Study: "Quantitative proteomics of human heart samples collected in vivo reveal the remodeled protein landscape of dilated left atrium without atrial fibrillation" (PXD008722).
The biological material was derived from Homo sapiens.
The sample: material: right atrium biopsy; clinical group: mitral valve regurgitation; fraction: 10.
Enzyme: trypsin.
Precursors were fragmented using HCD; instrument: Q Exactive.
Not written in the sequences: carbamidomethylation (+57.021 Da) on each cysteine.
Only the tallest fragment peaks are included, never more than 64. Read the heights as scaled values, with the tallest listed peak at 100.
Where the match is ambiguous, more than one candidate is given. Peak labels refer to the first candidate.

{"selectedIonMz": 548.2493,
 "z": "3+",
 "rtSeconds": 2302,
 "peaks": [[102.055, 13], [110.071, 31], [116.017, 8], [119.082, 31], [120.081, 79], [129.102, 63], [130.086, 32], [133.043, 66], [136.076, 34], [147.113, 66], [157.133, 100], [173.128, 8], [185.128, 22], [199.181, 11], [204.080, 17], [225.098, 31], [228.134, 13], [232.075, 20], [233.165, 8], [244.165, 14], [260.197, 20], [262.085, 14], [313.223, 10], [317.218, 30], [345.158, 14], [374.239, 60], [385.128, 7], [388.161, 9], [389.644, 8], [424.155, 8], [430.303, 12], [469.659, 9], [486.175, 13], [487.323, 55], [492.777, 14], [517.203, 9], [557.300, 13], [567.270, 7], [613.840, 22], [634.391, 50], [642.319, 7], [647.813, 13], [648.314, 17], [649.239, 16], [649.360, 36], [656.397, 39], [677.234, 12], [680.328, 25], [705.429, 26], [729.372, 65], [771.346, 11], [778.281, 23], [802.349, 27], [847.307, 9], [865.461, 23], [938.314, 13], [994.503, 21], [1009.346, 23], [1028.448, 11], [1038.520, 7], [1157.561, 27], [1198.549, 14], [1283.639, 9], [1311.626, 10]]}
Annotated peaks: 147.113 = y1, 260.197 = y2, 317.218 = y3, 374.239 = y4, 487.323 = y5, 244.165 = y5^2+, 634.391 = y6, 705.429 = y7, 865.461 = y8, 994.503 = y9, 1157.561 = y10, 647.813 = y11^2+, 771.346 = y13^2+, 262.085 = b2, 486.175 = b4, 649.239 = b5, 778.281 = b6, 389.644 = b6^2+, 938.314 = b7, 469.659 = b7^2+, 1009.346 = b8, 129.102 = y1-H2O, 130.086 = y1-NH3, 204.080 = int CA-CO, 225.098 = int SH, 228.134 = int LGG, 232.075 = int CA, 385.128 = int CSH, 388.161 = int SHY, 517.203 = int SHYE, 102.055 = E immonium, 110.071 = H immonium, 120.081 = F immonium, 133.043 = C(cam) immonium, 136.076 = Y immonium, 648.314 = y11^2+ 13C
Ranked matches:
1. TCSHYECAFLGGLK, high
Modified residues: only the fixed ones
Elemental formula: C71H107N19O22S2
Cleavages seen: 13 of 13
From protein: Ecto-ADP-ribosyltransferase 3 (ART3, Q13508)
Location: 250-263